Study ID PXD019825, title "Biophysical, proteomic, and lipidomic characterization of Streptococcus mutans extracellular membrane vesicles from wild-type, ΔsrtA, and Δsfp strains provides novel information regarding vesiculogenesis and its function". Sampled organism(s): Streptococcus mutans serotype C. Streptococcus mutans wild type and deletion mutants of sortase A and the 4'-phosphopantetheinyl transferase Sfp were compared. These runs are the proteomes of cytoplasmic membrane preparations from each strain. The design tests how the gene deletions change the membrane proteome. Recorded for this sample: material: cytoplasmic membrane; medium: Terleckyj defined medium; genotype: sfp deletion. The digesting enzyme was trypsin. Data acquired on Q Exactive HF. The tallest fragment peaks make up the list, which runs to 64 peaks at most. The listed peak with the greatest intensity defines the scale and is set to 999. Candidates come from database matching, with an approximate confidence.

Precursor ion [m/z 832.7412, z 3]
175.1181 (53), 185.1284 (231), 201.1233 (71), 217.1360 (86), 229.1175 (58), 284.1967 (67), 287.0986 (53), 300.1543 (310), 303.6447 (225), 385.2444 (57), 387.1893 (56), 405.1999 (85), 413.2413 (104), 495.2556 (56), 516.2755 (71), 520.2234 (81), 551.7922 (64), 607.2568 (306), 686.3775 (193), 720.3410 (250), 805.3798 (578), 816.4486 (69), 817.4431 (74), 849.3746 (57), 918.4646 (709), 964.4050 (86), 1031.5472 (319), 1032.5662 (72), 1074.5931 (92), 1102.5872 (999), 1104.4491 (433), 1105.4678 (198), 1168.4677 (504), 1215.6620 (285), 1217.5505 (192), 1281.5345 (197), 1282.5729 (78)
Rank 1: YRELQDIIAILGM(+15.99)DELSDEEK (99%)
Modified residues: oxidation on M13; Elemental formula: C107H174N26O40S; Theoretical neutral mass: 2495.2101 Da; Precursor mass error: -3.3 ppm; Explained intensity: 72%; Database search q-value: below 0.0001; Protein match: ATP synthase subunit beta (atpD, P95789); Observed mass: 2495.202 Da
Explained peaks: 185.1284 -> internal IA, 201.1233 -> internal LS, 229.1175 -> internal DI, 284.1967 -> internal ILG, 387.1893 -> y3-H2O, 405.1999 -> y3, 516.2755 -> b8++, 520.2234 -> y4, 551.7922 -> b9++, 607.2568 -> y5, 720.3410 -> y6, 805.3798 -> b6, 849.3746 -> y7, 918.4646 -> b7, 964.4050 -> y8, 1031.5472 -> b8, 1074.5931 -> a9, 1102.5872 -> b9, 1168.4677 -> y10, 1215.6620 -> b10, 1217.5505 -> y11-CH4SO, 1281.5345 -> y11